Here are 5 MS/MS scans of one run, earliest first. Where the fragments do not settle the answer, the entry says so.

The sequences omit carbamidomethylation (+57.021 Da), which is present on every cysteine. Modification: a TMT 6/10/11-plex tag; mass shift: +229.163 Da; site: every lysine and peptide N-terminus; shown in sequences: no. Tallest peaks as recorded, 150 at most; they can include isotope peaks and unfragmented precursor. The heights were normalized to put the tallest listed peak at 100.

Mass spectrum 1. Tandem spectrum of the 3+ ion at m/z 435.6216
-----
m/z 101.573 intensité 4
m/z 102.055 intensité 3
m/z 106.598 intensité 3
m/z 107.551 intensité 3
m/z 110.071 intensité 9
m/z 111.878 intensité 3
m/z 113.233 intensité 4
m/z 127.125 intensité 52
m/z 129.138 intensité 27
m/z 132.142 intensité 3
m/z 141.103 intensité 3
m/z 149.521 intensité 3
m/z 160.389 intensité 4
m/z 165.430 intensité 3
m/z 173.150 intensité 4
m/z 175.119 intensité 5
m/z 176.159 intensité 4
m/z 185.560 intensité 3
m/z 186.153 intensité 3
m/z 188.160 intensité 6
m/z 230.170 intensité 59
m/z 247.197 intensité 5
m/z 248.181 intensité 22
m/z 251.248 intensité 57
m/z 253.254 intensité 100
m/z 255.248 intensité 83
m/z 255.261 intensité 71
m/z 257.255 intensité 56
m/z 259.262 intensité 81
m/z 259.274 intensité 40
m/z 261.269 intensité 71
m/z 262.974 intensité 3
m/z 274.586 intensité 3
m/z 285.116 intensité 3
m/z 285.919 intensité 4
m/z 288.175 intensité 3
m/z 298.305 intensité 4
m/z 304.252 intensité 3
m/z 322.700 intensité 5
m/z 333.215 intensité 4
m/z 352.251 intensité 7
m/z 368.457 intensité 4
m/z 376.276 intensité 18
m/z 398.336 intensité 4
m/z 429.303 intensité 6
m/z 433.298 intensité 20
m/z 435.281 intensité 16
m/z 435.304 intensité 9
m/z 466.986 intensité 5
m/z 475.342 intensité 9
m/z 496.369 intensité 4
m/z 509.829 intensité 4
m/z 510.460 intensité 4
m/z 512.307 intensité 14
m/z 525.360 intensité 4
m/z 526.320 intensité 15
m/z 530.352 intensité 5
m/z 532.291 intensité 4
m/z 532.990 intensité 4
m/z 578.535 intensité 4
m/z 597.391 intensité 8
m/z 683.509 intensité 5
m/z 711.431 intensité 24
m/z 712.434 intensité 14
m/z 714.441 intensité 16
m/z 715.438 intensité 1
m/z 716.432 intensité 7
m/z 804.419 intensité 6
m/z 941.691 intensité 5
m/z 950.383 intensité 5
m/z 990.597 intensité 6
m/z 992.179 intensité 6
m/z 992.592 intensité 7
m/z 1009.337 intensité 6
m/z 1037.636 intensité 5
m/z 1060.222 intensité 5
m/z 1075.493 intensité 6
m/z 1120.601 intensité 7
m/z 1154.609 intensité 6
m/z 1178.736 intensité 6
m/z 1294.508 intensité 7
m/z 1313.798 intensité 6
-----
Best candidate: no peptide assigned

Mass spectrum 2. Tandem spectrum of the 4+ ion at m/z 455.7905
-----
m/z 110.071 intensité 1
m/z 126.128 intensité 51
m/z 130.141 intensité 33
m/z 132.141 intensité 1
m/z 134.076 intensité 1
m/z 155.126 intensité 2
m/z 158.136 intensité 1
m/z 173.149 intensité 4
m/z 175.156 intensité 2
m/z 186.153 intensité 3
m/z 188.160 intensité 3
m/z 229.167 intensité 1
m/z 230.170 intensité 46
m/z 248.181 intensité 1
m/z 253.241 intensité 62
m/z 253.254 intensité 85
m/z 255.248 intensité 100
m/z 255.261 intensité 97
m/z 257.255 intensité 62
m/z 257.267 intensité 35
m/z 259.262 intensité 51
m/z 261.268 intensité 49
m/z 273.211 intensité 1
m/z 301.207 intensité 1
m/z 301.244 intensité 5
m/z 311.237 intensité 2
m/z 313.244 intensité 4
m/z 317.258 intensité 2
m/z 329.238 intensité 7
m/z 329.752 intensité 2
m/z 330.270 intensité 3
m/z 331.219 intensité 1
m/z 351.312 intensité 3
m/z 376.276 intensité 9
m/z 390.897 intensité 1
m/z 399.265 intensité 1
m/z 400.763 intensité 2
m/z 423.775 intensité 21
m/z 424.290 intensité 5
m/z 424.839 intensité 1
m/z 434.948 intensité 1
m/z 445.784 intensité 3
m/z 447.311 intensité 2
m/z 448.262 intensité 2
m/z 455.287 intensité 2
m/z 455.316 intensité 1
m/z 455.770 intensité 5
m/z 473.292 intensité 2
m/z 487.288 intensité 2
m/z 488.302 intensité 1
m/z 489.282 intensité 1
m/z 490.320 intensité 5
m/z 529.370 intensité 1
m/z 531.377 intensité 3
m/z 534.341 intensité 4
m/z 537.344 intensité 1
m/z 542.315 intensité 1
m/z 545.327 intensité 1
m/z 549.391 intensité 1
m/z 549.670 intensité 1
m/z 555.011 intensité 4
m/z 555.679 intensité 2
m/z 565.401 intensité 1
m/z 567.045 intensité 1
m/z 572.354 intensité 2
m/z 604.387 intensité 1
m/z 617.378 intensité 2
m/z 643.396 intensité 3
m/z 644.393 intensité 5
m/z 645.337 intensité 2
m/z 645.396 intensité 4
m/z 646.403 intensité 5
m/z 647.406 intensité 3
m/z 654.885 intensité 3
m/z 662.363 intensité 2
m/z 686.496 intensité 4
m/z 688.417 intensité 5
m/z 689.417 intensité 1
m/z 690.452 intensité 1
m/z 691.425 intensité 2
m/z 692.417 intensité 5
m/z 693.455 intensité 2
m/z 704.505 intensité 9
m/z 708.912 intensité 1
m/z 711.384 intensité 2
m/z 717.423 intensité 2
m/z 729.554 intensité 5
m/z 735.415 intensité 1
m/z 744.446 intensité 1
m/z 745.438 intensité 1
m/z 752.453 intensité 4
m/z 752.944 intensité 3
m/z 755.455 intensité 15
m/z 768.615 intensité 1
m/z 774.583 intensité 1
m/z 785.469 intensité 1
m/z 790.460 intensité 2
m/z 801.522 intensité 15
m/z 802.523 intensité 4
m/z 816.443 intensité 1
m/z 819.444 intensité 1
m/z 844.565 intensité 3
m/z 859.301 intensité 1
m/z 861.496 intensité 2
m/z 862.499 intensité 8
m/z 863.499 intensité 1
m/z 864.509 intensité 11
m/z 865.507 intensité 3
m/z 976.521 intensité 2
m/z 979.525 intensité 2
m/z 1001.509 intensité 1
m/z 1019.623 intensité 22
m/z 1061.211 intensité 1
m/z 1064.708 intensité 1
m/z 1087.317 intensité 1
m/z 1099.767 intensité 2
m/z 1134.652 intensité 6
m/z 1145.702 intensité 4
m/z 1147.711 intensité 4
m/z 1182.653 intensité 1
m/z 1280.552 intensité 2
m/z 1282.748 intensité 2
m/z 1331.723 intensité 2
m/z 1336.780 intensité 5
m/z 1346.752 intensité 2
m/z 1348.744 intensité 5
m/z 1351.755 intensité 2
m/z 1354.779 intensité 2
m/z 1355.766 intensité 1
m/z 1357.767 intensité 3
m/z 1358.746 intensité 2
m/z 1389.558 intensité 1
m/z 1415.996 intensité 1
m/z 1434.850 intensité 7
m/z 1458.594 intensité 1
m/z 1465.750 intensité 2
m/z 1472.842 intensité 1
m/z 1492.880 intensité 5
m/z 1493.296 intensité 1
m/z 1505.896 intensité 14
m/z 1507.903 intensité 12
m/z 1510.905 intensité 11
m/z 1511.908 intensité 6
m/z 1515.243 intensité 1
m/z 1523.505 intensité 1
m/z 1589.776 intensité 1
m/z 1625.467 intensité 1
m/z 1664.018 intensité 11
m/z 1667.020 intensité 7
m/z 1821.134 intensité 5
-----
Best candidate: VKDGDKNK
Estimated probability: 0.90
Close rivals: n/a
Intensity explained: 19%; Cleavages seen: 6 of 7
Marked peaks: tag reporter = 126.13, tag reporter = 130.14, whole tag = 230.17, a1 = 301.24, b1 = 329.24, y1 = 376.28, y3 2+ = 424.29, y2-NH3 = 473.29, b5 2+ = 487.29, y2 = 490.32, b2 = 686.50, b3 = 801.52, b3 M+1 = 802.52, y5 = 1019.62, y6 = 1134.65

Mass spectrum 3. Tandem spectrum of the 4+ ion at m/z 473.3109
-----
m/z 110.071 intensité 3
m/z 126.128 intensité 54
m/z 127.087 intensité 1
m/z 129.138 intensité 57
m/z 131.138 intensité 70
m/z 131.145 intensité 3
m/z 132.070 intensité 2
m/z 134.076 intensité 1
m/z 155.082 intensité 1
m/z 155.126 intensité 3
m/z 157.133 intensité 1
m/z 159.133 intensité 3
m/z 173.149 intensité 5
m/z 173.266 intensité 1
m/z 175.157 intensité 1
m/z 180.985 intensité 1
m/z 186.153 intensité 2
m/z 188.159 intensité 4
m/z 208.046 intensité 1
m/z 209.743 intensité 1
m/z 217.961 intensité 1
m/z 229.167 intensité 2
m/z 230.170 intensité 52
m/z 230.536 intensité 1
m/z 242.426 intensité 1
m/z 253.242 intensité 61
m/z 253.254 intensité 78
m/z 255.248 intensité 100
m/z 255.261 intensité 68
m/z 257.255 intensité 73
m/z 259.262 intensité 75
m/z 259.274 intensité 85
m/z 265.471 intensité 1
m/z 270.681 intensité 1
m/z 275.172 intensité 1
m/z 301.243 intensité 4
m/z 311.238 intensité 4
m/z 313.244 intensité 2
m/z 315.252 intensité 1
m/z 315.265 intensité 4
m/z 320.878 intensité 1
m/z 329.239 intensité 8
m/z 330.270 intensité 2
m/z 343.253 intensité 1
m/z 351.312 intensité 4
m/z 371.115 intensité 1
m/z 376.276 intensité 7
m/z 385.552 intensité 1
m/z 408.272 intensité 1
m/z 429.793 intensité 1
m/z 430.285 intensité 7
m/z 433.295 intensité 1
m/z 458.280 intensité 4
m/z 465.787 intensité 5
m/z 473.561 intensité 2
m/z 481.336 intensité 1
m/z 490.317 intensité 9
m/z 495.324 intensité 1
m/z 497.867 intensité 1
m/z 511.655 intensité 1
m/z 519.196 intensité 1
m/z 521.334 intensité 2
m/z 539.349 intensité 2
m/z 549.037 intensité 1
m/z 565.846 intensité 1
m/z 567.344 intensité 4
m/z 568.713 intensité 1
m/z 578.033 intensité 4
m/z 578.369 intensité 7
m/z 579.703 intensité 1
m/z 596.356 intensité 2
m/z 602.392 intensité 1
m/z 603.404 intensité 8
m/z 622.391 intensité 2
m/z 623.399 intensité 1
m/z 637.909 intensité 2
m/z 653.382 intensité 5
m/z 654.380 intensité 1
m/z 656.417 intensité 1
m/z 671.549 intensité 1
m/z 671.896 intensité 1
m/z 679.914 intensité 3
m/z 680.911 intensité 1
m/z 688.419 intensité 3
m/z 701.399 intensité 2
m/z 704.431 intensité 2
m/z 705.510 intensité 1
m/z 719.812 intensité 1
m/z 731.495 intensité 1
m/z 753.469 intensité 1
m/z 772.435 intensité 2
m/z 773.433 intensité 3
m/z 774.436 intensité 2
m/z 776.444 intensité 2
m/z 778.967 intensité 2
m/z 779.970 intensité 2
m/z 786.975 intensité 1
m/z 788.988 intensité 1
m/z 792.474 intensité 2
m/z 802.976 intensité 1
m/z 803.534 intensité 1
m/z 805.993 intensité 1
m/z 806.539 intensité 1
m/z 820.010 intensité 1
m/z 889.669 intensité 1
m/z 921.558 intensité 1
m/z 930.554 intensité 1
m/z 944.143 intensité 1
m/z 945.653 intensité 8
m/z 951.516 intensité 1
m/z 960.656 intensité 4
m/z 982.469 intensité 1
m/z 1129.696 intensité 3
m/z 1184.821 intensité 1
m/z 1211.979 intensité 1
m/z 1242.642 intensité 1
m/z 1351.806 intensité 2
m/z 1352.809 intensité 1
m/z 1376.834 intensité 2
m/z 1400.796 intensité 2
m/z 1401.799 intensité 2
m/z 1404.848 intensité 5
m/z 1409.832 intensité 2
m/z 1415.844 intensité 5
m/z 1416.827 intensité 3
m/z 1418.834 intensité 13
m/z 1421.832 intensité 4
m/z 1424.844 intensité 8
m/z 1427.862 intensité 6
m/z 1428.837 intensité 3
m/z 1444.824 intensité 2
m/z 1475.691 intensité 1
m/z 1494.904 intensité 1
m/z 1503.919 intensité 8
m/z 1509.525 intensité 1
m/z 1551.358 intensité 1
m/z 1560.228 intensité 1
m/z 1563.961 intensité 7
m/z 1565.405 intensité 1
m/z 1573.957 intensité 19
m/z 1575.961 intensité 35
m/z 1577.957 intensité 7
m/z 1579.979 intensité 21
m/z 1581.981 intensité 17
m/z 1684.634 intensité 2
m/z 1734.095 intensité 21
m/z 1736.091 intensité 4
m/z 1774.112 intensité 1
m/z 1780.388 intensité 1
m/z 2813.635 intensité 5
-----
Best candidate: VEKDKLNK
Estimated probability: 0.90
Close rivals: n/a
Intensity explained: 24%; Cleavages seen: 7 of 7
Marked peaks: tag reporter = 126.13, tag reporter = 129.14, tag reporter = 131.14, tag reporter = 131.15, whole tag = 230.17, a1 = 301.24, b1 = 329.24, y1 = 376.28, b3 2+ = 408.27, a2 = 430.29, b2 = 458.28, b4 2+ = 465.79, y2 = 490.32, y7 3+ = 521.33, y3 = 603.40, b4 = 930.55, y4 = 960.66

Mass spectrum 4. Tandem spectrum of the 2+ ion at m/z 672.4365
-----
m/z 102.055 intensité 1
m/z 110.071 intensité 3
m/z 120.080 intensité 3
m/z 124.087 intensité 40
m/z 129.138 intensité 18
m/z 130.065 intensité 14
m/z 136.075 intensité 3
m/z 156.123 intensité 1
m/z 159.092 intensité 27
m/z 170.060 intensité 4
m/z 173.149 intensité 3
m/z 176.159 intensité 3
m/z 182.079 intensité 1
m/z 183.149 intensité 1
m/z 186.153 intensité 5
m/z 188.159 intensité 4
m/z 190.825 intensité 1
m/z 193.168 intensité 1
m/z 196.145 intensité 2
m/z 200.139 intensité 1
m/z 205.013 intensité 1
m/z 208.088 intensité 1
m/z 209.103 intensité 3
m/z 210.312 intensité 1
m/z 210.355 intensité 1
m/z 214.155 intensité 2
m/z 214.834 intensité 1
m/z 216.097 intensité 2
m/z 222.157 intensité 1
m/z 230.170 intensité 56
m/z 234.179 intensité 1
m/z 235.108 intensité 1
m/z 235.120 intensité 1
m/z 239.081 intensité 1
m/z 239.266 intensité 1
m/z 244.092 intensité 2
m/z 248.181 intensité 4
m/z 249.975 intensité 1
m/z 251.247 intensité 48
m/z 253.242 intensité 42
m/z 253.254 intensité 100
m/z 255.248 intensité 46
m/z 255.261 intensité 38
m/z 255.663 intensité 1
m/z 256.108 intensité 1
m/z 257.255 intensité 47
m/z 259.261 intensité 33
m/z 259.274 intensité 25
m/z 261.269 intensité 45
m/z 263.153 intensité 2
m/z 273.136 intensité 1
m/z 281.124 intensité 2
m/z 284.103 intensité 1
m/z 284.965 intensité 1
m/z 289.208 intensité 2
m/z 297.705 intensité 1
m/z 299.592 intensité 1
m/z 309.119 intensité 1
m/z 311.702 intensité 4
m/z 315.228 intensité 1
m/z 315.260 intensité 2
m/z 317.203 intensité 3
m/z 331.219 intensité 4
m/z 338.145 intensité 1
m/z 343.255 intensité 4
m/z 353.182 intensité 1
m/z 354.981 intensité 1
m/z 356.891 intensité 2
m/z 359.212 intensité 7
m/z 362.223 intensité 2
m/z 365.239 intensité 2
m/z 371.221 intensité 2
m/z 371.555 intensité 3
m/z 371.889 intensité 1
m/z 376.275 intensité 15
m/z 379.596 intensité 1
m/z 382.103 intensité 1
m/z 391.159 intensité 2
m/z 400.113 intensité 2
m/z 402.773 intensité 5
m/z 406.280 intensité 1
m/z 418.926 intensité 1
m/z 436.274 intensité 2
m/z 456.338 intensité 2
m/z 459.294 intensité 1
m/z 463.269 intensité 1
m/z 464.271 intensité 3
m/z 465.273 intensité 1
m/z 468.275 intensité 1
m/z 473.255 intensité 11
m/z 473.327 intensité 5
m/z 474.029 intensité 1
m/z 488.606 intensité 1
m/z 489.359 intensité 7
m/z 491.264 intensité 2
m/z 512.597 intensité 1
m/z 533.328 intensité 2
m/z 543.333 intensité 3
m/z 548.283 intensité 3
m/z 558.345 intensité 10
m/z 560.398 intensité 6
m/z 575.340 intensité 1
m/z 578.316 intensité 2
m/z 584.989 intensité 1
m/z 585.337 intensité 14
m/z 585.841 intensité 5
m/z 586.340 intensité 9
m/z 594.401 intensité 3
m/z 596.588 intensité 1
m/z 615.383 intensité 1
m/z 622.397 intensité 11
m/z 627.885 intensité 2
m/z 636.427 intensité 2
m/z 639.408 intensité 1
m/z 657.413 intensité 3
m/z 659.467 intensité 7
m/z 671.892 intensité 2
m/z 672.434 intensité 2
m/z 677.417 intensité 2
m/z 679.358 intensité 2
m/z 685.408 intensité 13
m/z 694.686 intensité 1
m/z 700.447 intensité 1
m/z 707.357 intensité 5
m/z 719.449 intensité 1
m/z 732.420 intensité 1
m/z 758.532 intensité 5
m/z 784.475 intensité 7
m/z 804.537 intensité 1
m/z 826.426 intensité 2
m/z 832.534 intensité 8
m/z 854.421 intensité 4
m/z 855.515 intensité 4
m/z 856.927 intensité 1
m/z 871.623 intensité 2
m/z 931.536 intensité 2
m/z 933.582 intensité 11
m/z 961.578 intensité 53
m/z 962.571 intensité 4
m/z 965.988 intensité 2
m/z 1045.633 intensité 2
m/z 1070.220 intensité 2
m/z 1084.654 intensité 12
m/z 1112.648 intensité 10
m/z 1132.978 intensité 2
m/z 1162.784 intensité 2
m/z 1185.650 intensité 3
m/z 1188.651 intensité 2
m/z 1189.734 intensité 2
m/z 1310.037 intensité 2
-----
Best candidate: ENLVVALK
Estimated probability: 0.90
Close rivals: n/a
Intensity explained: 17%; Cleavages seen: 7 of 7
Marked peaks: imm. E = 102.06, tag reporter = 129.14, whole tag = 230.17, a1 = 331.22, b1 = 359.21, y1 = 376.28, b2 = 473.26, y2 = 489.36, a3 = 558.35, y3 = 560.40, a4 = 657.41, y4 = 659.47, p 2+ = 672.43, b4 = 685.41, y5 = 758.53, b5 = 784.48, b6 = 855.52, y6 = 871.62

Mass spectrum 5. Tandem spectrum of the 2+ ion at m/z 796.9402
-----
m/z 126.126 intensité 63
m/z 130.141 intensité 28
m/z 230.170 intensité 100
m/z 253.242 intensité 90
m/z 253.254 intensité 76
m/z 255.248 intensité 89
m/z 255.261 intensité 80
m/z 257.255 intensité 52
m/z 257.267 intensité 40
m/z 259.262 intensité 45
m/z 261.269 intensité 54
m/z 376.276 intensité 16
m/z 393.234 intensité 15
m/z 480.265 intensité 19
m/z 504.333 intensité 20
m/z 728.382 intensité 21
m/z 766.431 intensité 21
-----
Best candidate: YSFTVFDGAK
Estimated probability: 0.95
Close rivals: n/a
Intensity explained: 37%; Cleavages seen: 6 of 9
Marked peaks: tag reporter = 126.13, tag reporter = 130.14, whole tag = 230.17, y1 = 376.28, b1 = 393.23, b2 = 480.27, y3 = 504.33, b4 = 728.38, y5 = 766.43

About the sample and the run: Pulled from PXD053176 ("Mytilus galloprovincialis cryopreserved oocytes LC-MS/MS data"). The biological material was derived from Mytilus galloprovincialis. The sample: material: oocytes; multiplexed conditions: seawater control, DMSO 1.5 M, ethylene glycol 1.5 M, each cryoprotectant with flash freezing or monitored slow freezing; fraction: 6. The protease here was trypsin. Instrument = LTQ Orbitrap Elite.